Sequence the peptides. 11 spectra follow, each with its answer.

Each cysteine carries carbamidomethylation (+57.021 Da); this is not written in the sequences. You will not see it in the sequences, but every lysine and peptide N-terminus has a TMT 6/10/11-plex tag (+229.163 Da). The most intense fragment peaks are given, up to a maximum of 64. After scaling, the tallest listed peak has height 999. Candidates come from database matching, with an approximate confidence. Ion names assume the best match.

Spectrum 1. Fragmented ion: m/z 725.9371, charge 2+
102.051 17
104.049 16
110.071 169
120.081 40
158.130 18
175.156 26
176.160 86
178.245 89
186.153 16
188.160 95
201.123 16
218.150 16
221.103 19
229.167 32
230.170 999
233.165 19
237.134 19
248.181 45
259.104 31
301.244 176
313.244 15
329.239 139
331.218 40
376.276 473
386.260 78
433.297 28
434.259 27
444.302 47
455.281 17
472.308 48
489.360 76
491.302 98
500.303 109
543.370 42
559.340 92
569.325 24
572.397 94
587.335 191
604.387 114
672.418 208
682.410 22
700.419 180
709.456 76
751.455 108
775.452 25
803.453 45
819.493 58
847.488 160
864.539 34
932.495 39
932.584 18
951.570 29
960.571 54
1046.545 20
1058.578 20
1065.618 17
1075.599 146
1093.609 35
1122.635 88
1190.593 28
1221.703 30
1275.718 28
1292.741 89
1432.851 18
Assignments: tag ion 230.170, y1 376.276, b4 587.335, b5 700.419, a1 301.244, b6 847.488, b8 1075.599, b1 329.239, y3 604.387, b3 500.303, y4 751.455, y2 491.302, a4 559.340, y8 1122.635, b2 386.260, a6 819.493, b7 960.571, a3 472.308, immonium F 120.081, y5 864.539, int GNS 259.104, y6 951.570, b4-H2O 569.325, b5-H2O 682.410, b8-NH3 1058.578, y7 1065.618, int SL 201.123
Ranking:
  VGNSLFLDK, probability 99%
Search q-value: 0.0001
Stretches of unproven order: none

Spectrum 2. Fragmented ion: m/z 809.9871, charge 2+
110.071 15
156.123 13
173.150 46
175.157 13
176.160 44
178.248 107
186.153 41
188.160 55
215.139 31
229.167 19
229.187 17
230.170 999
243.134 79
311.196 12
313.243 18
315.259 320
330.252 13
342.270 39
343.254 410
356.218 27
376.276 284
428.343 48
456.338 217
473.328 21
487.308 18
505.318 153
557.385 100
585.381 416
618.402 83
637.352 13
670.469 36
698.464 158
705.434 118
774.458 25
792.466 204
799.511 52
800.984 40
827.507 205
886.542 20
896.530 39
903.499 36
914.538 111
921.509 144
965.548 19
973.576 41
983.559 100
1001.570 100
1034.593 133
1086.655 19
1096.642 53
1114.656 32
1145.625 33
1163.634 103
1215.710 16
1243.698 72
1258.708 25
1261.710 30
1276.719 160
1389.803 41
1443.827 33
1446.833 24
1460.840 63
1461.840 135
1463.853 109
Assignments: tag ion 230.170, b3 585.381, b1 343.254, a1 315.259, y1 376.276, b2 456.338, b5 827.507, y5 792.466, y9 1276.719, b4 698.464, y2 505.318, y6 921.509, y7 1034.593, y4 705.434, b6 914.538, y8 1163.634, a3 557.385, b7 1001.570, b7-H2O 983.559, y3 618.402, int LE 243.134, b9 1243.698, b8-H2O 1096.642, a5 799.511, a2 428.343, a7 973.576, prec-H2O^2+ 800.984, b6-H2O 896.530, a4 670.469, y6-H2O 903.499, y8-H2O 1145.625, b8 1114.656, int LE-CO 215.139, int LEL 356.218, y5-H2O 774.458, y9-H2O 1258.708, a6 886.542, a8 1086.655, y2-H2O 487.308, a9 1215.710
Ranking:
  ILELESSLEK, probability 99%
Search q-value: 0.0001
Stretches of unproven order: none

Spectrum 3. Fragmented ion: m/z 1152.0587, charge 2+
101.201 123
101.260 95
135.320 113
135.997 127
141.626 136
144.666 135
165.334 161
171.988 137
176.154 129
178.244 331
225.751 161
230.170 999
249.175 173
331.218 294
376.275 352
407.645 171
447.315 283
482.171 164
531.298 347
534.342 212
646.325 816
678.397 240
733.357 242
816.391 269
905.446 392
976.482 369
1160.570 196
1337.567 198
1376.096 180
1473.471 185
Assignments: tag ion 230.170, b4 646.325, b7 905.446, b8 976.482, y1 376.275, b3 531.298, b1 331.218, y2 447.315, b6-H2O 816.391, b5 733.357, y5 678.397, y3 534.342
Ranking:
  TAEDSTAAMSSDSAAGSSAK, probability 99%
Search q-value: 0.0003
Stretches of unproven order: A2-E3, T6-A7, M9-A15, G16-S17

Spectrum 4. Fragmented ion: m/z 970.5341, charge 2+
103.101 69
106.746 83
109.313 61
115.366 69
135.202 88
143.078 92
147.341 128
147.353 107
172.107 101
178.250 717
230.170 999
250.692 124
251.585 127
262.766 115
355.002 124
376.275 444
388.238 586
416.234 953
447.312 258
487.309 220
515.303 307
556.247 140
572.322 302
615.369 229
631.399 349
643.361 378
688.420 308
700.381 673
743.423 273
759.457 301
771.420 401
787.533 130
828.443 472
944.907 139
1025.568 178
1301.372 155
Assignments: tag ion 230.170, b2 416.234, b6 700.381, a2 388.238, b8 828.443, y1 376.275, b7 771.420, b5 643.361, y4 631.399, y5 688.420, b3 515.303, b4 572.322, y6 759.457, a7 743.423, y2 447.312, a5 615.369, a3 487.309
Ranking:
  GEVGAGAGPGAQAGPSAK, probability 99%
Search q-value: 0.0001
Stretches of unproven order: G1-E2, P9-Q12, P15-S16

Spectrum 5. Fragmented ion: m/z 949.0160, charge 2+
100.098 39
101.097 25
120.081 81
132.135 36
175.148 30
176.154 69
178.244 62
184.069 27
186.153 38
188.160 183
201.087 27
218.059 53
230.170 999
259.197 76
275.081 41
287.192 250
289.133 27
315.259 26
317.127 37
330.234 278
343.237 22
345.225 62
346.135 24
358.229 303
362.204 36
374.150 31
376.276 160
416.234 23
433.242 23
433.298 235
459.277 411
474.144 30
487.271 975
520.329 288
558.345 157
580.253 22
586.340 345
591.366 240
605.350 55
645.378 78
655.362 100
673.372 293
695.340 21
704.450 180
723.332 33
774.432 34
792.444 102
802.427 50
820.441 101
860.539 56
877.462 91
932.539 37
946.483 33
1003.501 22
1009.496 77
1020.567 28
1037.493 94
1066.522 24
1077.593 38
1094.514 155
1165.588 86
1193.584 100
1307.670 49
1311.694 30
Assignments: tag ion 230.170, b3 487.271, a3 459.277, b4 586.340, b2 358.229, b5 673.372, y3 520.329, a2 330.234, b1 287.192, y4 591.366, y2 433.298, y5 704.450, y1 376.276, a4 558.345, b9 1094.514, a6 792.444, b6 820.441, b10 1193.584, b5-H2O 655.362, b8 1037.493, b7 877.462, a10 1165.588, immonium F 120.081, a5 645.378, a8 1009.496, a1 259.197, y7 860.539, int GC 218.059, b6-H2O 802.427, int GCG 275.081, y9 1077.593, int CGV 317.127, int GCGV 374.150, y11 1311.694, y8 1020.567, int AE 201.087, a9 1066.522
Ranking:
  GAEVSFGCGVLASGK, probability 99%
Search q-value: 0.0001
Stretches of unproven order: none

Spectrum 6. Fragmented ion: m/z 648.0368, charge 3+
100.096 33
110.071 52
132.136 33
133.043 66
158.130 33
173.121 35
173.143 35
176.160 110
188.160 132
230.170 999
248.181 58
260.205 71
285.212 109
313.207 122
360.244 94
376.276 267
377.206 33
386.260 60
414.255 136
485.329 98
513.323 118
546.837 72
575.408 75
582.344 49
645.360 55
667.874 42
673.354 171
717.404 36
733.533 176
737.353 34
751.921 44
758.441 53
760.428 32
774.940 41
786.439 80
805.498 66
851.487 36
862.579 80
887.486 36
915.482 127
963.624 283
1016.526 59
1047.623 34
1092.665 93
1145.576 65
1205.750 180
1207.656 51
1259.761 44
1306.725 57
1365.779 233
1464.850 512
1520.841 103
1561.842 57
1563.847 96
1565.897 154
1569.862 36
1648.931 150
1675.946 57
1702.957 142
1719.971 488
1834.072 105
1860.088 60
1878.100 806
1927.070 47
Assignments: tag ion 230.170, y8 1464.850, y4 963.624, y1 376.276, y7 1365.779, y6 1205.750, y2 733.533, b4-CH4SO 673.354, y9 1565.897, b2-CH4SO 414.255, b6-CH4SO 915.482, b3-CH4SO 513.323, y5 1092.665, b5-CH4SO 786.439, y3 862.579, y5^2+ 546.837, immonium C(cam) 133.043, b8-CH4SO 1145.576, b7-CH4SO 1016.526, y9-NH3^2+ 774.940, b4 737.353, b1 377.206
Ranking:
  M(+15.99)TVCLETEKK, probability 99%
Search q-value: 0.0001
Stretches of unproven order: none

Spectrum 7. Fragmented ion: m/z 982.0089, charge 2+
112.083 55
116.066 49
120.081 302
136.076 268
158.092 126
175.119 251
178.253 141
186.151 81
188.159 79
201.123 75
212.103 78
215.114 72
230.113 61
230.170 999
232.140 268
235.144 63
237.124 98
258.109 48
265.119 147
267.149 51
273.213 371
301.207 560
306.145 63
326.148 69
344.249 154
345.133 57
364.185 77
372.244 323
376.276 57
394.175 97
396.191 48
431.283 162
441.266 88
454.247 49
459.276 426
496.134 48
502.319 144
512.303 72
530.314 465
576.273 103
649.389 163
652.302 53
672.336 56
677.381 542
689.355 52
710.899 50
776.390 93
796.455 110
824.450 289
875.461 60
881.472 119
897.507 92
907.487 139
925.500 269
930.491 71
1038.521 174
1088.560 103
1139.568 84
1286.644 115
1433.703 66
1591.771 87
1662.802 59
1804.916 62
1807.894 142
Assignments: tag ion 230.170, b1 301.207, b5 677.381, b4 530.314, b3 459.276, a1 273.213, b2 372.244, immonium F 120.081, b6 824.450, b7 925.500, y2 232.140, immonium Y 136.076, y1 175.119, y9 1038.521, a5 649.389, a3 431.283, a2 344.249, int TY 265.119, a4 502.319, b7-H2O 907.487, y1-NH3 158.092, y11 1286.644, a6 796.455, b8 1088.560, y5 576.273, int TY-CO 237.124, y7 776.390, a7 897.507, b3-H2O 441.266, y14 1591.771, y10 1139.568, int ASA-H2O 212.103, int TYV 364.185, int SL 201.123, y2-NH3 215.114, b4-H2O 512.303, y12 1433.703, int SAF 306.145, int ASA 230.113, y8 875.461, y15 1662.802, y6-NH3 672.336, y6 689.355, int QE 258.109, int FFT 396.191
Ranking:
  AASAFFTYVSLSQEGR, probability 99%
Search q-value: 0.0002
Stretches of unproven order: S12-E14

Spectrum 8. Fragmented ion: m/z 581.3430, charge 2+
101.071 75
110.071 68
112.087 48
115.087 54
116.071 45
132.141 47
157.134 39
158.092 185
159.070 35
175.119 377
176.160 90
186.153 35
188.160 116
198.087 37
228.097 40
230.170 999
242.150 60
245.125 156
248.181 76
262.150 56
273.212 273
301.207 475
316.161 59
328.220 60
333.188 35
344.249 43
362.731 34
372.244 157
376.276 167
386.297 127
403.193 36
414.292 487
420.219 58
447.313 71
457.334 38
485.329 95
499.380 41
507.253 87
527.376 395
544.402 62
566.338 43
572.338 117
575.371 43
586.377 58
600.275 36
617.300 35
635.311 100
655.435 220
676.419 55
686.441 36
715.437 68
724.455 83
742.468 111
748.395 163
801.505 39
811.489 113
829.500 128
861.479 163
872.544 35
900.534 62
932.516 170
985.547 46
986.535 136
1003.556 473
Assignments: tag ion 230.170, b2 414.292, b1 301.207, b3 527.376, y1 175.119, a1 273.212, b4 655.435, y1-NH3 158.092, y7 748.395, y8 861.479, y2-NH3 245.125, b6 829.500, a2 386.297, prec-H2O^2+ 572.338, b6-H2O 811.489, b5 742.468, y6 635.311, y5 507.253, b5-H2O 724.455, immonium Q 101.071, b7 900.534, int LQ 242.150, y3-NH3 316.161, y4 420.219, y2 262.150, immonium R-NH3 112.087, a3 499.380, a6 801.505, y4-NH3 403.193, a7 872.544, y6-H2O 617.300, y3 333.188
Ranking:
  ALLQSSASR, probability 99%
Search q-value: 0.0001
Stretches of unproven order: none

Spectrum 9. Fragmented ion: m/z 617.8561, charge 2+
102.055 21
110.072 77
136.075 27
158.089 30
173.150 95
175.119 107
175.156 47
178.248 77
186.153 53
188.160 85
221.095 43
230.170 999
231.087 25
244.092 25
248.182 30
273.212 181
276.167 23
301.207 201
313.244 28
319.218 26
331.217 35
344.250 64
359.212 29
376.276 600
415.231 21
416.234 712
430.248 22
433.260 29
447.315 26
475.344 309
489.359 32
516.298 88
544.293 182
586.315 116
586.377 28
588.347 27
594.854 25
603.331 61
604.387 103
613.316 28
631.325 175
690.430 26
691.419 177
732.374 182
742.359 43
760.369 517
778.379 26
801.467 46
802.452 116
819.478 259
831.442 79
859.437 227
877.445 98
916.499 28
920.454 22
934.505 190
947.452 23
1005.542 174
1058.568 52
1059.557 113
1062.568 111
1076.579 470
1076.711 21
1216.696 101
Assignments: tag ion 230.170, b2 416.234, y1 376.276, b5 760.369, y2 475.344, y5 819.478, b6 859.437, b1 301.207, y6 934.505, a5 732.374, b3 544.293, a1 273.212, y4 691.419, b4 631.325, y5-NH3 802.452, y3 604.387, a3 516.298, a6 831.442, a4 603.331, y5-H2O 801.467, b5-H2O 742.359, y6-H2O 916.499, b4-H2O 613.316, y3-H2O 586.377, int DQ 244.092, immonium E 102.055
Ranking:
  ADQSEVK, probability 99%
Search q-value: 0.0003
Stretches of unproven order: none

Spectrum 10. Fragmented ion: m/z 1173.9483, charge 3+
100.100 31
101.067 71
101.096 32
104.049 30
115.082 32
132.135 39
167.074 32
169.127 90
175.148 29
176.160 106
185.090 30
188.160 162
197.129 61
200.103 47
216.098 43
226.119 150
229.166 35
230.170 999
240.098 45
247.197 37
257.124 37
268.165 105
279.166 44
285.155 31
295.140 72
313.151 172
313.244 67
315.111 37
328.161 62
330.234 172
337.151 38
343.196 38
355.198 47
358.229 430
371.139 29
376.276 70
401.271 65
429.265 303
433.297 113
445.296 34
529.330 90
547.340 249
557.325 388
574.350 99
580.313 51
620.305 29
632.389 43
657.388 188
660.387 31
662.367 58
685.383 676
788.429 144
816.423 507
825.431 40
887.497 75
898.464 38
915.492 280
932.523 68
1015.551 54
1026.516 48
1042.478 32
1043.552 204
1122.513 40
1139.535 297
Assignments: tag ion 230.170, b4 685.383, b5 816.423, b1 358.229, b3 557.325, b2 429.265, y8 1139.535, b6 915.492, y3 547.340, b7 1043.552, a4 657.388, a1 330.234, int PQS 313.151, int QP 226.119, a5 788.429, y2 433.297, int PVA 268.165, a3 529.330, a6 887.497, int PQS-H2O 295.140, y1 376.276, a2 401.271, int AQQ 328.161, int PV 197.129, y4 662.367, a7 1015.551, int PQSPVA 580.313, b7-NH3 1026.516, int SPVA 355.198, int AQ 200.103, int QS 216.098, y5 825.431, y8-NH3 1122.513, b6-NH3 898.464, int QQ 257.124, int PGC 315.111, int SK 445.296, y7 1042.478, int SQSK 660.387, int SP 185.090
Ranking:
  QAQQMVQPQSPVAVSQSKPGCYDNGK, probability 99%
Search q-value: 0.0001
Stretches of unproven order: P8-K18, G20-C21

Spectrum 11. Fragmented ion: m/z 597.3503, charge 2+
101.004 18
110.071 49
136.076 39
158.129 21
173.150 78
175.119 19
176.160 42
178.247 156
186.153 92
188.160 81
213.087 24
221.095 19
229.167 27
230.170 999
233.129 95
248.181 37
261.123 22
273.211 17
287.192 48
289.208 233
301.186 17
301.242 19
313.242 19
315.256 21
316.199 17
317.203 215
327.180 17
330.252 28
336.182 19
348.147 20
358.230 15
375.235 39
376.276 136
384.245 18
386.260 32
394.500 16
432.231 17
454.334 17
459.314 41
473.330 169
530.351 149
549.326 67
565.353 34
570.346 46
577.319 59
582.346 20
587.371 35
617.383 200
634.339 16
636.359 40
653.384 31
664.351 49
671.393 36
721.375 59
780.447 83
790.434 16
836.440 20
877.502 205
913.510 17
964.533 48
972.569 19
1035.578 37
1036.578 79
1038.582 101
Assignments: tag ion 230.170, a1 289.208, b1 317.203, y6 877.502, y4 617.383, y2 473.330, y3 530.351, y1 376.276, y5 780.447, a3 549.326, b5 721.375, b3 577.319, b4 664.351, a4 636.359, immonium Y 136.076, a2 386.260
Ranking:
  SPYSGPK, probability 99%
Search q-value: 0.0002
Stretches of unproven order: none

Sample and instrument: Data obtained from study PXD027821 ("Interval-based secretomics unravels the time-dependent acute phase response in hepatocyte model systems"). Material from Homo sapiens was analysed. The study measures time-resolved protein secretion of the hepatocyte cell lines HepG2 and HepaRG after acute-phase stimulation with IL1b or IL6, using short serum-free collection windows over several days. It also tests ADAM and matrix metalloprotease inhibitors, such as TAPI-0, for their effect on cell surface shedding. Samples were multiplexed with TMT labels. The proteins underwent trypsin digestion. The experiment used Q Exactive as its mass spectrometer.